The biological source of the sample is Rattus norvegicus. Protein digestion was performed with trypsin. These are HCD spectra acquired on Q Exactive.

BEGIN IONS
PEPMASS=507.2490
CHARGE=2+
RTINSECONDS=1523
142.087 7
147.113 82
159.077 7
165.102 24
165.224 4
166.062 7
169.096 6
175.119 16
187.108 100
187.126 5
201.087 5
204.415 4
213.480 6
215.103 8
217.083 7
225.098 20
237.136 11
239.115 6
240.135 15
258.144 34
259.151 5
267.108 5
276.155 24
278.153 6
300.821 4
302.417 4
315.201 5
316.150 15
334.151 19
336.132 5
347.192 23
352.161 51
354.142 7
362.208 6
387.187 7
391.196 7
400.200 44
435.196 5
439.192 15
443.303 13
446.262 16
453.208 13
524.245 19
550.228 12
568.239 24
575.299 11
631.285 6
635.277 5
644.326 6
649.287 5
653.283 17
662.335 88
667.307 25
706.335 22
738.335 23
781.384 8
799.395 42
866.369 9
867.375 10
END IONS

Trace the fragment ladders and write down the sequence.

The precursor ion at m/z 507.2490 carries charge 2+, so its neutral mass is 1012.483 Da.

y ions, from the C-terminus, starting at water plus a proton (19.018):
y1 147.113: +128.095 = K
y2 276.155: +129.042 = E
y3 347.192: +71.037 = A
y4 446.262: +99.070 = V
y5 575.299: +129.037 = E
y6 662.335: +87.036 = S
y7 799.395: +137.060 = H
Whole peptide (MH+) minus the last y ion: 214.10 = a gap (could be D + V, in either order)

b ladder from the N-terminus, baseline proton = 1.007:
b2 215.103: +214.096 = a gap (could be D + V, in either order)
b3 352.161: +137.058 = H
b4 439.192: +87.031 = S
b5 568.239: +129.047 = E
b6 667.307: +99.068 = V
b7 738.335: +71.028 = A
b8 867.375: +129.040 = E
From the final b ion to the whole peptide (MH+ minus water): 128.11 = K

These singly charged ions give only part of the sequence: {214.096}HSEVAEK.

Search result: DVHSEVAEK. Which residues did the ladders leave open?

214.096 = DV (calculated 214.095)
Its calculated mass is 1012.483 Da, and the precursor gives 1012.483.

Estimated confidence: 99%
Fragment annotation: 147.113 y1, 187.108 a2, 201.087 int. AE, 215.103 b2, 217.083 int. SE, 225.098 int. HS, 237.136 int. VH, 258.144 y2-H2O, 276.155 y2, 316.150 int. SEV, 334.151 b6 2+, 336.132 int. HSE-H2O, 347.192 y3, 352.161 b3, 354.142 int. HSE, 387.187 int. SEVA, 391.196 y7-H2O 2+, 400.200 y7 2+, 439.192 b4, 446.262 y4, 453.208 int. VHSE, 550.228 b5-H2O, 568.239 b5, 575.299 y5, 644.326 y6-H2O, 649.287 b6-H2O, 662.335 y6, 667.307 b6, 738.335 b7, 781.384 y7-H2O, 799.395 y7, 867.375 b8